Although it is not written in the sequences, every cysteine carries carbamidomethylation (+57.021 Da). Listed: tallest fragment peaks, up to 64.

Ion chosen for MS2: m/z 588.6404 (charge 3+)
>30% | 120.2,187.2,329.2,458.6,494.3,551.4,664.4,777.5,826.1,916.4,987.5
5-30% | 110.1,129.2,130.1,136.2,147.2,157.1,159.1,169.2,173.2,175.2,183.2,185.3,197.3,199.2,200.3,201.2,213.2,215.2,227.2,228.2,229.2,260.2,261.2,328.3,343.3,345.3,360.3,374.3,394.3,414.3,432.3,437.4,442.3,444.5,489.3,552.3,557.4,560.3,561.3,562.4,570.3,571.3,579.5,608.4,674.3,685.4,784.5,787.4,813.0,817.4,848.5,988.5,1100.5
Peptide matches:
#1 [Delta:H(2)C(2)]-IGGDRFDEAIINYVR | medium
Measured neutral mass: 1762.899 Da
Ion assignments: 120.2 [F immonium], 136.2 [Y immonium], 157.1 [y1-H2O], 169.2 [a2], 175.2 [y1], 197.3 [b2], 394.3 [b7 2+], 437.4 [y3], 458.6 [b8 2+], 489.3 [y8 2+], 494.3 [b9 2+], 551.4 [y4], 552.3 [y4 iso1], 664.4 [y5], 777.5 [y6], 784.5 [y13 2+], 787.4 [b7], 813.0 [y14 2+], 848.5 [y7], 916.4 [b8], 987.5 [b9], 988.5 [b9 iso1], 1100.5 [b10]

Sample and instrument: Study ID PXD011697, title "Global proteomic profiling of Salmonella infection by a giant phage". Species sampled: Salmonella phage SPN3US. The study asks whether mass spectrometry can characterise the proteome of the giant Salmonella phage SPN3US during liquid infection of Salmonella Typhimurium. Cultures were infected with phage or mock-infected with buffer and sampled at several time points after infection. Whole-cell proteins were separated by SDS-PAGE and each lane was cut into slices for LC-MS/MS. The sample: material: cells; medium: M9CA medium with glucose. Enzyme used for proteolysis: trypsin. Tandem mass spectra were obtained on Orbitrap Fusion Lumos. The fragment scans are low resolution (about ±0.5 m/z).